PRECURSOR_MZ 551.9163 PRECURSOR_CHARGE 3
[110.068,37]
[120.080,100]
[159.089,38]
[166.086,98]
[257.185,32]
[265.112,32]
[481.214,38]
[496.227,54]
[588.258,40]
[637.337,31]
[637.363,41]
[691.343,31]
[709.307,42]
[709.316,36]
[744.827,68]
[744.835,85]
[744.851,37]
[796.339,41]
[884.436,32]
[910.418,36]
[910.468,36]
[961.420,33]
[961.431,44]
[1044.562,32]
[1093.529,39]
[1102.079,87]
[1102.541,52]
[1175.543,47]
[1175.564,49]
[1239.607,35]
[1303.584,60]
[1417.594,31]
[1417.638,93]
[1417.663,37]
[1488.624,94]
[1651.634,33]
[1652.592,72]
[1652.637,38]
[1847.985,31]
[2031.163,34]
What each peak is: 120.08 Imm-F, 166.09 y1, 1488.62 b15, 1417.64 b14, 744.83 b15++, 1303.58 b13, 1175.54 b11, 796.34 b8-H2O, 588.26 b11++, 481.21 b9++, 709.32 b14++, 961.42 b9
Best candidate: SKHDAATCFVDAGNAF [0.90]
Modified residues: none | Calculated monoisotopic mass: 1652.7253 Da | Mass error: +1.1 ppm | Cleavages seen: 5 of 15 | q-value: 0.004 | Source protein: Alpha-soluble NSF attachment protein (NAPA, P54920) | Organism: Homo sapiens | Precursor neutral mass: 1652.727 Da | Residues the ladder does not order: S1-F9, V10-D11, A12-G13

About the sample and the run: Source species: Homo sapiens. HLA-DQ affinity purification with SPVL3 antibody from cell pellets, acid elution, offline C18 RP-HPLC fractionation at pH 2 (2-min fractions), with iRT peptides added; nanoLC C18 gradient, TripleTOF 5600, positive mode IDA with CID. Conditions of this sample: run type: fraction series; strain: IHW09060; material: HLA-homozygous B lymphoblastoid cells; medium: RPMI with 15% fetal bovine serum and sodium pyruvate; extract: HLA-DQ-bound peptides (SPVL3 antibody affinity eluate); fraction: RP-HPLC fraction 22. The analysis was done without digesting the sample with a protease. Instrument | TripleTOF 5600.